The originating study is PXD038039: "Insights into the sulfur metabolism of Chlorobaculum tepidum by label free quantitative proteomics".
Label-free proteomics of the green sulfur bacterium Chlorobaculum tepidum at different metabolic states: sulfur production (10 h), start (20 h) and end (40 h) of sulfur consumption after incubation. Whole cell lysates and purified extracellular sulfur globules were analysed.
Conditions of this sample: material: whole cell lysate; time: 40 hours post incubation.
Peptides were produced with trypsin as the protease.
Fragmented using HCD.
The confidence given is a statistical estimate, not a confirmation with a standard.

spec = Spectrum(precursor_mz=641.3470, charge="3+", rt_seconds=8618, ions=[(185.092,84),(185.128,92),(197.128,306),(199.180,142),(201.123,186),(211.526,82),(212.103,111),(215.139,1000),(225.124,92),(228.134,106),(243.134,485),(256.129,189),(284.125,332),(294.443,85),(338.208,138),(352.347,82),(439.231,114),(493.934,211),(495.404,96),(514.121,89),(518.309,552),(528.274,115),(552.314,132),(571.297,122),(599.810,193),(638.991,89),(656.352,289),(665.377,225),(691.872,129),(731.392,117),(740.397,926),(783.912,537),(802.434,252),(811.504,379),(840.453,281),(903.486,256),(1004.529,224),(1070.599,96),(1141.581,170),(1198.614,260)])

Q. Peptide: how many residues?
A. It has 17 residues.

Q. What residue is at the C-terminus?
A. Arginine, written R.

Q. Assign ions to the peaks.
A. y(4) = 518.309 | y(5) = 665.377 | y(6) = 802.434 | y(7) = 903.486 | y(8) = 1004.529 | y(9) = 1141.581 | y(9)++ = 571.297 | y(10) = 1198.614 | y(10)++ = 599.810 | y(11)++ = 656.352 | y(12)++ = 691.872 | y(13)++ = 740.397 | y(14)++ = 783.912 | y(15)++ = 840.453 | b(2) = 243.134 | y(13)-H2O++ = 731.392 | b(2)-H2O = 225.124 | b(3)-H2O = 338.208 | a(2) = 215.139 | int SP = 185.092 | int AL = 185.128 | int PV = 197.128 | int IS = 201.123 | int SPA = 256.129

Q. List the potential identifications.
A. EIISPALGHTTHFPVFR (99%)

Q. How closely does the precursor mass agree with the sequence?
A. Taking 641.3476 as the calculated m/z, the error equals -1.0 ppm.

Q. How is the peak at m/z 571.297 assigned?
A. It is y(9)++ at m/z 571.297: the last 9 residues (HTTHFPVFR), charge 2+.